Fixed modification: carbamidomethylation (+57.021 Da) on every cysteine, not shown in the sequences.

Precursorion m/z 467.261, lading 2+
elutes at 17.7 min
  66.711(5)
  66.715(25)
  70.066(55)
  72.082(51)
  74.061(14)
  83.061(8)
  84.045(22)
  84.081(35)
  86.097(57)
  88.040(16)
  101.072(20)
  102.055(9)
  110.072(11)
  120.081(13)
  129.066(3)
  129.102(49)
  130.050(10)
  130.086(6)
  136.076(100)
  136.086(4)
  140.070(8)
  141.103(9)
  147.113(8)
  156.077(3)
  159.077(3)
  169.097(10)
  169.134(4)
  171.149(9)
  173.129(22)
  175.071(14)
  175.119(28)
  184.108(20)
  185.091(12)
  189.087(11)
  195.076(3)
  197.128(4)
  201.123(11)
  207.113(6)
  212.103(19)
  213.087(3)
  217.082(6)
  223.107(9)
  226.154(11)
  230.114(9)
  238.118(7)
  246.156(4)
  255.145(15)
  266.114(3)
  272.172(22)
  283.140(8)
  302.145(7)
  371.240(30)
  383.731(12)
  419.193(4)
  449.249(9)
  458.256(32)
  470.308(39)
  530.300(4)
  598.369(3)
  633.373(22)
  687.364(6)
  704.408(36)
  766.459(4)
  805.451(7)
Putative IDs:
  QTAYVVPR (near certain)
Modifications: none | Molecular formula: C42H68N12O12 | Calculated mass: 932.5080 Da | Explained intensity: 52% | Cleavages seen: 7 of 7 | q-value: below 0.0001 | From protein: DEAD-box ATP-dependent RNA helicase RhpA (deaD, Q1D5I0) | Order not shown by the fragments: none
Interpreted peaks: 175.12 y1 | 272.17 y2 | 371.24 y3 | 470.31 y4 | 633.37 y5 | 704.41 y6 | 805.45 y7 | 230.11 b2 | 255.15 y2-NH3 | 212.10 b2-H2O | 213.09 b2-NH3 | 283.14 b3-H2O | 101.07 a1 | 458.26 precursor-H2O(2+) | 169.13 int VP-CO | 197.13 int VP | 70.07 immonium P | 72.08 immonium V | 74.06 immonium T | 84.05 immonium Q-NH3 | 136.08 immonium Y

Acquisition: The origin of the sample is Myxococcus xanthus DK 1622. Sample conditions: strain: DK1622 derivative. The protease used was trypsin. Mass spectrometer used: Q Exactive.